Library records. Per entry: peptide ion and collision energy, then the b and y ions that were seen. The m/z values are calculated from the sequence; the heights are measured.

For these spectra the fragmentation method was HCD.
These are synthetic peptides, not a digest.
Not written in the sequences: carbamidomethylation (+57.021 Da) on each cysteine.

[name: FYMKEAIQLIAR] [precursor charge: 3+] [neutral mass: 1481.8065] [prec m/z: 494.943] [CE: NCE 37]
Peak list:
175.1190 (543) y1;
180.1237 (19) y3(2+);
236.6657 (10) y4(2+);
246.1561 (418) y2;
311.1390 (295) b2;
359.2401 (711) y3;
385.6807 (7) b6(2+);
472.3242 (999) y4;
521.3244 (120) y9(2+);
570.2745 (26) b4;
586.8446 (17) y10(2+);
600.3828 (781) y5;
699.3171 (102) b5;
713.4669 (188) y6;
770.3542 (300) b6;
784.5040 (320) y7;
883.4382 (57) b7;
913.5466 (500) y8;
1041.6415 (112) y9;
1172.6820 (7) y10

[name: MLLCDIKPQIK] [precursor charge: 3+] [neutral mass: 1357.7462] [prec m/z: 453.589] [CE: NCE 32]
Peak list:
147.1128 (288) y1;
245.1318 (207) b2;
260.1969 (158) y2;
363.7473 (87) y6(2+);
421.2607 (64) y7(2+);
485.3082 (999) y4;
501.2761 (928) y8(2+);
557.8181 (779) y9(2+);
613.4032 (288) y5;
614.3601 (367) y10(2+);
726.4872 (200) y6;
841.5142 (509) y7;
1001.5448 (377) y8

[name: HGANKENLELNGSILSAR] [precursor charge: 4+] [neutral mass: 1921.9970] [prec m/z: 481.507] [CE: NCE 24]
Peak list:
175.1190 (41) y1;
195.0876 (5) b2;
223.6397 (110) y4(2+);
246.1561 (50) y2;
280.1818 (60) y5(2+);
319.1562 (6) b6(2+);
333.1881 (538) y3;
380.1677 (6) b4;
407.5388 (19) b11(3+);
426.5460 (39) b12(3+);
432.7198 (18) b8(2+);
446.2722 (999) y4;
455.5566 (34) b13(3+);
497.2411 (97) b9(2+);
553.7831 (138) b10(2+);
559.3562 (237) y5;
559.9567 (9) b16(3+);
610.8046 (62) b11(2+);
639.3153 (140) b12(2+);
646.3882 (30) y6;
682.8313 (277) b13(2+);
703.4097 (35) y7;
739.3734 (68) b14(2+)

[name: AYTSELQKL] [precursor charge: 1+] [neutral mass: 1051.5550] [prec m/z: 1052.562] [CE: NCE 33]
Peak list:
235.1077 (473) b2;
260.1969 (879) y2;
336.1554 (737) b3;
388.2554 (448) y3;
423.1874 (138) b4;
501.3395 (487) y4;
552.2300 (999) b5;
630.3821 (174) y5;
665.3141 (813) b6;
717.4141 (205) y6;
793.3727 (281) b7;
818.4618 (293) y7;
921.4677 (125) b8

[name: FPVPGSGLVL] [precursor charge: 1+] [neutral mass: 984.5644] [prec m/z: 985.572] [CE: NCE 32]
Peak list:
231.1703 (15) y2;
245.1284 (126) b2;
344.1969 (69) b3;
401.2758 (2) y4;
441.2496 (26) b4;
488.3079 (4) y5;
498.2711 (24) b5;
545.3293 (5) y6;
585.3031 (25) b6;
642.3821 (999) y7;
741.4505 (37) y8;
755.4086 (117) b8;
838.5033 (24) y9;
854.4771 (104) b9

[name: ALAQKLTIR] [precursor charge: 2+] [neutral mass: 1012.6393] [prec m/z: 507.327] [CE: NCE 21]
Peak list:
175.1190 (138) y1;
185.1284 (253) b2;
256.1656 (125) b3;
379.7478 (168) y6(2+);
384.2242 (133) b4;
389.2507 (173) y3;
415.2664 (999) y7(2+);
471.8084 (213) y8(2+);
502.3347 (339) y4;
512.3191 (33) b5;
625.4032 (66) b6;
630.4297 (303) y5;
758.4883 (202) y6;
829.5254 (436) y7

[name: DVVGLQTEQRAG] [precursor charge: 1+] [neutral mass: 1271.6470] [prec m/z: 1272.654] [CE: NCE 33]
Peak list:
147.0764 (14) y2;
215.1026 (75) b2;
303.1775 (82) y3;
314.1711 (65) b3;
371.1925 (259) b4;
431.2361 (738) y4;
484.2766 (168) b5;
560.2787 (60) y5;
612.3351 (40) b6;
661.3264 (93) y6;
713.3828 (70) b7;
789.3849 (51) y7;
842.4254 (50) b8;
902.4690 (45) y8;
959.4905 (68) y9;
970.4840 (19) b9;
1058.5588 (42) y10;
1126.5851 (214) b10;
1157.6273 (999) y11;
1197.6222 (52) b11

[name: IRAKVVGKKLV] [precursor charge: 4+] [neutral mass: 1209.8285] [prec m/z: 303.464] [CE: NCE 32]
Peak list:
118.0863 (268) y1;
135.5999 (15) b2(2+);
231.1703 (58) y2;
235.1659 (66) b4(2+);
270.1924 (376) b2;
272.6945 (61) y5(2+);
284.7001 (437) b5(2+);
290.8760 (9) y8(3+);
322.2287 (99) y6(2+);
327.5624 (52) b9(3+);
334.2343 (68) b6(2+);
341.2296 (142) b3;
359.2653 (296) y3;
362.7451 (23) b7(2+);
365.2571 (24) b10(3+);
366.5887 (32) y10(3+);
371.7629 (28) y7(2+);
426.7925 (125) b8(2+);
435.8104 (25) y8(2+);
469.3245 (999) b4;
471.3289 (28) y9(2+);
487.3603 (38) y4;
490.8400 (61) b9(2+);
544.3817 (265) y5;
568.3929 (221) b5;
643.4501 (64) y6;
667.4614 (56) b6;
724.4828 (59) b7;
742.5186 (26) y7;
852.5778 (61) b8